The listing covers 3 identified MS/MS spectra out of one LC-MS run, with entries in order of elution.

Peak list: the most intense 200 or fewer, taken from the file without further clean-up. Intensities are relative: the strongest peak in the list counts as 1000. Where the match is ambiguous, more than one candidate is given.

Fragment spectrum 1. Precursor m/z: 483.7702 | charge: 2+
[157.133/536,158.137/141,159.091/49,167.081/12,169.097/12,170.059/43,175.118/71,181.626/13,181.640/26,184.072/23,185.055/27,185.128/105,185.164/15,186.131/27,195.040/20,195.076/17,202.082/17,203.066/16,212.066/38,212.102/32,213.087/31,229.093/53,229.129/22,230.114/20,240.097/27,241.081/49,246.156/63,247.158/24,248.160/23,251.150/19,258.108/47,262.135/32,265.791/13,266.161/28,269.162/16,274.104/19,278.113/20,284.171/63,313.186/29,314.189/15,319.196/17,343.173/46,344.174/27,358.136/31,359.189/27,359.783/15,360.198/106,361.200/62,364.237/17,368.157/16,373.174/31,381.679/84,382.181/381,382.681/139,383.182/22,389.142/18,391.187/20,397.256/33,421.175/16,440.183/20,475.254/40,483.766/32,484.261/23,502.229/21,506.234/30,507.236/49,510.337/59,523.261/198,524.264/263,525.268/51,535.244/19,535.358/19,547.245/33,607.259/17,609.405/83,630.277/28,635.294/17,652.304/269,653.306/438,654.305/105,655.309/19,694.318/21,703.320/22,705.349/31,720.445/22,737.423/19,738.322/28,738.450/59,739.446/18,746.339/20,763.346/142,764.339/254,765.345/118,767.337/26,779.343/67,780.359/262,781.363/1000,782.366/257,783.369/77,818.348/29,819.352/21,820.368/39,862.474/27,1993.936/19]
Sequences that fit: {"NNEVLLHK": "90%"}
Elemental formula: C42H71N13O13
Mass error: -3.7 ppm
Order taken from the database: H7-K8
Identified fragments: y5 = 609.405, y2 = 284.171, y4 = 510.337, y6 = 738.450, b2 = 229.093, precursor-NH3++ = 475.254, b2-NH3 = 212.066, y3 = 397.256, b3 = 358.136, y2-H2O = 266.161, y6-H2O = 720.445
Probably mixed in: AIQEYNAR (2+, m/z 482.74): y1 = 175.118, b2 = 185.128, y2 = 246.156, b3 = 313.186, y3 = 360.198, y4 = 523.261, y5 = 652.304, y6 = 780.359

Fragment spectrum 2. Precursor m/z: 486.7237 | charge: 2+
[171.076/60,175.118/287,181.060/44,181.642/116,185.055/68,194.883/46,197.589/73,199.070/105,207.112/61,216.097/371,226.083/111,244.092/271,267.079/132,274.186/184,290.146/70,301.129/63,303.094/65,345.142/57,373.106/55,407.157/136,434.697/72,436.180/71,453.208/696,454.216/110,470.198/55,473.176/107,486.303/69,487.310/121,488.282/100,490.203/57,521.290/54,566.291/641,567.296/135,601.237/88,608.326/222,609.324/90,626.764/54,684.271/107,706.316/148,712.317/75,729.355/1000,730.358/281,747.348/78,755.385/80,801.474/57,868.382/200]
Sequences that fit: {"NEYIYDR": "99%"}
Elemental formula: C43H61N11O15
Mass error: -2.1 ppm
Order taken from the database: N1-E2
Identified fragments: y5 = 729.355, y3 = 453.208, y4 = 566.291, a2 = 216.097, y1 = 175.118, y5 13C = 730.358, b2 = 244.092, b3 = 407.157, y4 13C = 567.296, b2-H2O = 226.083, y3-NH3 = 436.180, y2 = 290.146

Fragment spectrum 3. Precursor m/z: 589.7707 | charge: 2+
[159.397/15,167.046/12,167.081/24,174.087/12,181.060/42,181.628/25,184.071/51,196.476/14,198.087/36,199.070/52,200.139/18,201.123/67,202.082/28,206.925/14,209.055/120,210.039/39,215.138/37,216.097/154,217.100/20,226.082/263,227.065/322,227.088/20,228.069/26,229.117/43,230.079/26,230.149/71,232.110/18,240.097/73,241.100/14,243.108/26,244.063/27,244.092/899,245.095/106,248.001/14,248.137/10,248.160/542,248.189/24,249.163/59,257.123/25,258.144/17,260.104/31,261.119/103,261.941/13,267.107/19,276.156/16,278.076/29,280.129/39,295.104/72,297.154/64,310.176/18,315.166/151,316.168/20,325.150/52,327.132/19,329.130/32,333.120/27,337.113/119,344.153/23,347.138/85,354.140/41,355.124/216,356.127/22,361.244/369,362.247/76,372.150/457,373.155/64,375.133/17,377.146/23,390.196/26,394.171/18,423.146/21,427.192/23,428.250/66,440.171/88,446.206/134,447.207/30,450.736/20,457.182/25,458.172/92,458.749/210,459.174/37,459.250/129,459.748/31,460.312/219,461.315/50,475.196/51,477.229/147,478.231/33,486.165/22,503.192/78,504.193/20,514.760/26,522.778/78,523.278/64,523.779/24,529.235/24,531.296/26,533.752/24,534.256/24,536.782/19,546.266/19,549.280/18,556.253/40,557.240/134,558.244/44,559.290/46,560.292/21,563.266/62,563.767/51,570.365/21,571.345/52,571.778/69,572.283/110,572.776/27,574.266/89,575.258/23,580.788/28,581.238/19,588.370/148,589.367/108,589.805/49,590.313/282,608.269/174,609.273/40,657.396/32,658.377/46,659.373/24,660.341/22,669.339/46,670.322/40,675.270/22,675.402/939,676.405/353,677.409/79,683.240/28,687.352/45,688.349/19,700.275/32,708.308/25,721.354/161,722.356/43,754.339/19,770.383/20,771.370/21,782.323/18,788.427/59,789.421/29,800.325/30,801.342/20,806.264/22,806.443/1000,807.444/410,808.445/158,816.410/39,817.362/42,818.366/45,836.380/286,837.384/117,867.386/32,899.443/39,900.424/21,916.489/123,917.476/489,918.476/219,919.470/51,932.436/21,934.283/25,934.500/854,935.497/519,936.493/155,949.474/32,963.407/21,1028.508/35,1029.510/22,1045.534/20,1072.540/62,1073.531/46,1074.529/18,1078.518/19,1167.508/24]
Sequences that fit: {"ENVDLMSNEK": "99%"}
Elemental formula: C47H79N13O20S
Mass error: -1.4 ppm
Order taken from the database: E1-N2, E9-K10
Identified fragments: b2 = 244.092, b2-NH3 = 227.065, y7 = 836.380, b2-H2O = 226.082, y5 = 608.269, y6 = 721.354, a2 = 216.097, a3 = 315.166, y4 = 477.229, int(LMSN) = 446.206, y7 13C = 837.384, b2 13C = 245.095, b3-H2O = 325.150, y7-H2O = 818.366, y6 13C = 722.356, y5 13C = 609.273, y4 13C = 478.231, int(LMSN) 13C = 447.207, int(MSN) = 333.120, y3 = 390.196, b2-NH3 13C = 228.069, a2 13C = 217.100, a3 13C = 316.168, y2-H2O = 258.144, y2 = 276.156
Probably mixed in: DQQMSQVITK (2+, m/z 589.30): y2 = 248.160, y3 = 361.244, b3 = 372.150, y4 = 460.312, b4 = 503.192, y5 = 588.370, y6 = 675.402, y7 = 806.443, y8 = 934.500

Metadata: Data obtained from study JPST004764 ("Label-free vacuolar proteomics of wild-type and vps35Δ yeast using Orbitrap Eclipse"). Organism of origin: Saccharomyces cerevisiae. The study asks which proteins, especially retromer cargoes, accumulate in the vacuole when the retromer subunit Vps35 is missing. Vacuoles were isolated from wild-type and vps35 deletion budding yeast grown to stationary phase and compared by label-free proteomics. Vacuole isolation from stationary-phase cells; digestion with the Preomics iST kit; label-free DDA on an Orbitrap Eclipse with FAIMS (-45/-65 V); Proteome Discoverer search against UniProt yeast, 1% FDR. Experimental condition: strain: BY4741; material: isolated vacuoles; genotype: vps35 deletion; time: stationary phase. For digestion, trypsin was used. Instrument: Orbitrap Eclipse (fragmentation by HCD).